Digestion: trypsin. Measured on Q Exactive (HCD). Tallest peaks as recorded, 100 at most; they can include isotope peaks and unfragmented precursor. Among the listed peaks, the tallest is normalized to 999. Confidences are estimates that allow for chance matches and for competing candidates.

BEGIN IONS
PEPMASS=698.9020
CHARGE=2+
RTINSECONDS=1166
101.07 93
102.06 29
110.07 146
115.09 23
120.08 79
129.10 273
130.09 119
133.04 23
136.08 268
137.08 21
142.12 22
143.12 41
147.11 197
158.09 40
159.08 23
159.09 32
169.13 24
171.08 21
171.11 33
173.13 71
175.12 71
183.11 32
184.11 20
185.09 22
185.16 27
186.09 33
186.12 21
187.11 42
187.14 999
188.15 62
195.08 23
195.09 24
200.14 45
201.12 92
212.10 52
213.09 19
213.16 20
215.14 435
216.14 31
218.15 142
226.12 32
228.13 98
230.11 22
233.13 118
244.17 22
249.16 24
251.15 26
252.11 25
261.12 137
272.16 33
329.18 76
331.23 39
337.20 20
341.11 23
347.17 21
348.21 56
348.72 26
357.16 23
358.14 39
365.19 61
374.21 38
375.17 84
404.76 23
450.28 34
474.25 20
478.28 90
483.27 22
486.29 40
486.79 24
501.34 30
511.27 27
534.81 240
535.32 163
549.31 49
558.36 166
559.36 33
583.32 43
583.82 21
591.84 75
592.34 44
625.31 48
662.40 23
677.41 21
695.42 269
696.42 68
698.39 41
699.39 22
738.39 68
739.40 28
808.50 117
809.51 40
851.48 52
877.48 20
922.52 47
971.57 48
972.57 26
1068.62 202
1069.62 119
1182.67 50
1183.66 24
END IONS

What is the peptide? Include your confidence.
TLNPYIHGGLLAK (0.99)

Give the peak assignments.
{"147.11": "y(1)", "218.15": "y(2)", "331.23": "y(3)", "501.34": "y(5)", "558.36": "y(6)", "695.42": "y(7)", "348.21": "y(7)++", "808.50": "y(8)", "404.76": "y(8)++", "971.57": "y(9)", "486.29": "y(9)++", "1068.62": "y(10)", "534.81": "y(10)++", "1182.67": "y(11)", "591.84": "y(11)++", "215.14": "b(2)", "329.18": "b(3)", "129.10": "y(1)-H2O", "130.09": "y(1)-NH3", "200.14": "y(2)-H2O", "201.12": "y(2)-NH3", "583.32": "y(11)-NH3++", "187.14": "a(2)", "143.12": "internal GL-CO", "171.11": "internal GL", "184.11": "internal NP-CO", "195.09": "internal HG", "212.10": "internal NP", "228.13": "internal LN", "233.13": "internal PY-CO", "251.15": "internal IH", "252.11": "internal HGG", "261.12": "internal PY", "365.19": "internal IHGG", "374.21": "internal PYI", "375.17": "internal NPY", "511.27": "internal PYIH", "625.31": "internal PYIHGG", "110.07": "Imm-H", "136.08": "Imm-Y", "137.08": "Imm-Y 13C", "188.15": "a(2) 13C", "216.14": "b(2) 13C", "348.72": "y(7)++ 13C", "486.79": "y(9)++ 13C", "535.32": "y(10)++ 13C", "559.36": "y(6) 13C", "583.82": "y(11)-NH3++ 13C", "592.34": "y(11)++ 13C", "696.42": "y(7) 13C", "809.51": "y(8) 13C", "972.57": "y(9) 13C", "1069.62": "y(10) 13C", "1183.66": "y(11) 13C"}

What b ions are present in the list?
b2 and b3.

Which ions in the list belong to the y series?
y1, y2, y3, y5, y6, y7, y8, y9, y10 and y11.